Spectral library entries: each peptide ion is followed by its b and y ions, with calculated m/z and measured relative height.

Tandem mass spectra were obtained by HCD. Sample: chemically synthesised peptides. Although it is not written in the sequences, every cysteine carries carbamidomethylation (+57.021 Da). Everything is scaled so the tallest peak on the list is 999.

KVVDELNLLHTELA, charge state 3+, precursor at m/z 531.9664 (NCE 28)
(203.139,110) (y_2)
(228.171,20) (b_2)
(327.239,30) (b_3)
(342.700,20) (b_6²⁺)
(442.266,50) (b_4)
(570.288,30) (y_5)
(571.309,230) (b_5)
(581.335,100) (b_10²⁺)
(631.859,110) (b_11²⁺)
(683.372,90) (y_6)
(684.393,110) (b_6)
(696.380,999) (b_12²⁺)
(752.922,420) (b_13²⁺)
(796.456,50) (y_7)
(798.436,100) (b_7)
(910.499,70) (y_8)
(911.520,40) (b_8)
(1024.604,40) (b_9)

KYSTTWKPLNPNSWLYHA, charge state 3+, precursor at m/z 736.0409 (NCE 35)
(227.114,999) (y_2)
(292.166,146) (b_2)
(379.198,62) (b_3)
(390.177,354) (y_3)
(480.245,62) (b_4)
(494.238,104) (y_8²⁺)
(496.764,42) (b_8²⁺)
(503.261,146) (y_4)
(551.259,42) (y_9²⁺)
(553.306,83) (b_9²⁺)
(581.293,104) (b_5)
(689.341,83) (y_5)
(720.375,62) (y_12²⁺)
(759.391,83) (b_13²⁺)
(767.372,167) (b_6)
(776.373,125) (y_6)
(852.431,42) (b_14²⁺)
(895.467,146) (b_7)
(908.973,21) (b_15²⁺)
(914.462,21) (y_15²⁺)
(957.979,42) (y_16²⁺)
(987.468,312) (y_8)
(1101.511,83) (y_9)
(1105.604,21) (b_9)
(1219.647,42) (b_10)
(1311.648,146) (y_11)

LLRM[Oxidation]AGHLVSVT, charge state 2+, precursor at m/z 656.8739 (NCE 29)
(110.071,20) (imm. H)
(120.066,10) (y_1)
(219.134,50) (y_2)
(306.166,30) (y_3)
(383.277,20) (b_3)
(398.218,839) (b_7²⁺)
(405.234,20) (y_4)
(454.760,999) (b_8²⁺)
(504.295,709) (b_9²⁺)
(518.318,10) (y_5)
(530.312,20) (b_4)
(547.811,519) (b_10²⁺)
(597.345,90) (b_11²⁺)
(601.349,10) (b_5)
(658.370,30) (b_6)
(795.429,110) (b_7)
(908.513,50) (b_8)
(1007.582,30) (b_9)